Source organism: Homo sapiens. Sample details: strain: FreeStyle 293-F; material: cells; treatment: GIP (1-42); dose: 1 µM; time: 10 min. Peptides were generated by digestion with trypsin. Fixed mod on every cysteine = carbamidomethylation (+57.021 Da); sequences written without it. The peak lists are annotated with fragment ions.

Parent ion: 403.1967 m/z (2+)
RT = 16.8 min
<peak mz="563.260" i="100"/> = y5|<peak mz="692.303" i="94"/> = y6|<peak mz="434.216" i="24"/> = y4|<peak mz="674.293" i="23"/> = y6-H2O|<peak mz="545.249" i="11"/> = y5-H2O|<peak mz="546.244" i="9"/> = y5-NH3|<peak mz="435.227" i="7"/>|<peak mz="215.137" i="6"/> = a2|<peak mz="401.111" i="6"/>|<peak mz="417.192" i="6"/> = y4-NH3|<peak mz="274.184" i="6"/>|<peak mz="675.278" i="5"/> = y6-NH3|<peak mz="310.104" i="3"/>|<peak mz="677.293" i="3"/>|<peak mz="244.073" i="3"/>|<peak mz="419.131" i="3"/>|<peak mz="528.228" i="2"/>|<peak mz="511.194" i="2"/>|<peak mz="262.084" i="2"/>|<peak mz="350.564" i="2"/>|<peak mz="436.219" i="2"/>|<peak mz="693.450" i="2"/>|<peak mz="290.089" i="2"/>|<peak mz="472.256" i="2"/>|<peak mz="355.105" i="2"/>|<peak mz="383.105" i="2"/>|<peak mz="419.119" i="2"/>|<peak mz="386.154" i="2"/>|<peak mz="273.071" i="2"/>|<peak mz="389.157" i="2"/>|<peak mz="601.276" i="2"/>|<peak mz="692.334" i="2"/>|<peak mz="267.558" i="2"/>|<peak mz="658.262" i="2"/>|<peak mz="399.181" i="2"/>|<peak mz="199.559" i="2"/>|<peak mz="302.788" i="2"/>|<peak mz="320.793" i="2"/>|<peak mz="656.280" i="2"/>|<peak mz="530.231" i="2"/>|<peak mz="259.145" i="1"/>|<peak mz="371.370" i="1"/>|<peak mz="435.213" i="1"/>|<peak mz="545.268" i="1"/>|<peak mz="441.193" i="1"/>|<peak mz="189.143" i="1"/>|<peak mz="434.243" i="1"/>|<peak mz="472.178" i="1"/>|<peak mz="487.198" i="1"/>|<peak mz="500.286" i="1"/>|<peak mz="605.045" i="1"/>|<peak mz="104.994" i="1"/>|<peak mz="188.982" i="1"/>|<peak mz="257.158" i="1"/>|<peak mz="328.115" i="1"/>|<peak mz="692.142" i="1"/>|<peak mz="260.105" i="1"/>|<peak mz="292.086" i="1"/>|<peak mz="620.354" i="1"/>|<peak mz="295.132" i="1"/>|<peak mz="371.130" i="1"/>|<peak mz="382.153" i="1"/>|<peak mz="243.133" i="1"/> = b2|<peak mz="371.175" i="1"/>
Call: LEEETGK 0.30
Measured neutral mass: 804.379 Da